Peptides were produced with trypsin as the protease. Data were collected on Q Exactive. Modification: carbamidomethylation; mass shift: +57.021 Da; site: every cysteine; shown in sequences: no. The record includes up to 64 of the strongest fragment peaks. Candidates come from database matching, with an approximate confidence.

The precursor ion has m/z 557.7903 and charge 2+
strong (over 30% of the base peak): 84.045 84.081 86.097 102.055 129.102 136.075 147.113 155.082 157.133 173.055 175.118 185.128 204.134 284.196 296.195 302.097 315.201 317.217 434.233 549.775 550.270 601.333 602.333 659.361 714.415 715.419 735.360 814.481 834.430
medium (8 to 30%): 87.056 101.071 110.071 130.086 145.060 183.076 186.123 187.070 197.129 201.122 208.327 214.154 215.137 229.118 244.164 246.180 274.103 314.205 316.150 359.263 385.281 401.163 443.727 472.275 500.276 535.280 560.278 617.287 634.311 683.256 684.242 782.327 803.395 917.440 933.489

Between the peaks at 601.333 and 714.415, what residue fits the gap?
Difference 113.082, in line with leucine or isoleucine (L/I) (residue mass 113.084).

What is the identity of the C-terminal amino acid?
Lysine (K).

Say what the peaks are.
imm E-H2O at 84.045, imm K-NH3 at 84.081, imm L/I at 86.097, imm Q at 101.071, imm E at 102.055, y1-H2O at 129.102, y1-NH3 at 130.086, a2 at 145.060, y1 at 147.113, b2 at 173.055, y2-NH3 at 201.122, a3 at 274.103, internal VLT-H2O at 296.195, b3 at 302.097, internal VLT at 314.205, y3 at 315.201, b4 at 401.163, y5 at 500.276, y6 at 601.333, y7 at 714.415

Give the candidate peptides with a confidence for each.
N[+0.9840]GEVLTGQPAK
Confidence: 0.98

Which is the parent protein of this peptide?
Chaperone protein DnaK (dnaK, A0A9R0P7W7), residues 45 to 55.